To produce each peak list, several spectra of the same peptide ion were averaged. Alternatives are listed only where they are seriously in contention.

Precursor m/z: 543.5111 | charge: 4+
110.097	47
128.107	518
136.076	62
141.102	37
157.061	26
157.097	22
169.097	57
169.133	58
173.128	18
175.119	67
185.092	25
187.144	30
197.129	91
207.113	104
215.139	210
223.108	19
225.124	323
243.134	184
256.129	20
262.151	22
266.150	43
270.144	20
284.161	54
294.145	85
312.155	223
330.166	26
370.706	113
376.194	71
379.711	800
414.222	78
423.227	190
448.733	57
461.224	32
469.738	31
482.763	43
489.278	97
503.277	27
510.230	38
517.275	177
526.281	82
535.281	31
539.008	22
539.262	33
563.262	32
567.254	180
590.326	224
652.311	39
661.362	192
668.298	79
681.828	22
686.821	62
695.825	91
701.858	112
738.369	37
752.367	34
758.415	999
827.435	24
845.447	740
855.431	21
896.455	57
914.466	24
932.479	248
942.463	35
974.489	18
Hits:
1. QRYDNRDGQLGSLTGGYDR (0.90)
Formula: C89H139N31O33 | Calculated monoisotopic mass: 2170.0152 Da | Stretches of unproven order: Q1-D4, N5-G11, G16-D18
Fragment assignments:
ion	m/z
y5+	567.254
b12++	695.825
y6+	668.298
y1+	175.119
imm(Y)	136.076
b12-H2O++	686.821
b11++	652.311
y4+	510.230
b13++	752.367
prec-H2O++++ isotope	539.262
b4+	563.262
prec-H2O++++	539.008

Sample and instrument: Source organism: Escherichia coli. Fragmented by HCD.